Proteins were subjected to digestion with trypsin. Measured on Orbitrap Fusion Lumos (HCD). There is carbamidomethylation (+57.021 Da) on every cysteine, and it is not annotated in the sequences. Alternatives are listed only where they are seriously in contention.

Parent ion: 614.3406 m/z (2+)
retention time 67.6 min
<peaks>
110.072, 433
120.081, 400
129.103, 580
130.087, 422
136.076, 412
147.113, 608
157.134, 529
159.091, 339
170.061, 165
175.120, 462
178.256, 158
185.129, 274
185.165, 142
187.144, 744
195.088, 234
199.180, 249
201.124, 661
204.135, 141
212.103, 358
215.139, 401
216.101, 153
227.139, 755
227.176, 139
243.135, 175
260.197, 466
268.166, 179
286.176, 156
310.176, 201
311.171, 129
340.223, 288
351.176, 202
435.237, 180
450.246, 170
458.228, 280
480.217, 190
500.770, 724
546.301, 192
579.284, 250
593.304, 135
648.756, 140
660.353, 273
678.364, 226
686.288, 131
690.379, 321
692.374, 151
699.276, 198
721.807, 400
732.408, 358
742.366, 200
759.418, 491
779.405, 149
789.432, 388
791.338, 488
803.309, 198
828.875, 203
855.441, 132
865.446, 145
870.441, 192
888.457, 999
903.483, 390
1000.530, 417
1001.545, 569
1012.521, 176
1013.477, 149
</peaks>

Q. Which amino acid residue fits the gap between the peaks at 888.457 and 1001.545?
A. Difference 113.088, in line with leucine or isoleucine (L/I) (residue mass 113.084).

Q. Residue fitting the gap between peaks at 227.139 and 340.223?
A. The gap equals 113.084 and corresponds to leucine or isoleucine (L/I), which has a residue mass of 113.084.

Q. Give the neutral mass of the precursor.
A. By the relation M = (m/z − 1.00728) × 2, M is 1226.667 Da.

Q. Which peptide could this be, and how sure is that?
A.
* (ac)-ALLEVNHVYK (confident)

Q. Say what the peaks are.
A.
- imm. H, 110.072
- y1-H2O, 129.103
- y1-NH3, 130.087
- imm. Y, 136.076
- y1, 147.113
- b2, 227.139
- y2, 310.176
- b3, 340.223
- int(VNH), 351.176
- int(VNHV), 450.246
- int(EVNH), 480.217
- y4, 546.301
- y5, 660.353
- y6, 759.418
- y7-H2O, 870.441
- y7, 888.457
- y8, 1001.545

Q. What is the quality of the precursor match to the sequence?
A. The computed m/z is 614.3402; the error is therefore +0.6 ppm.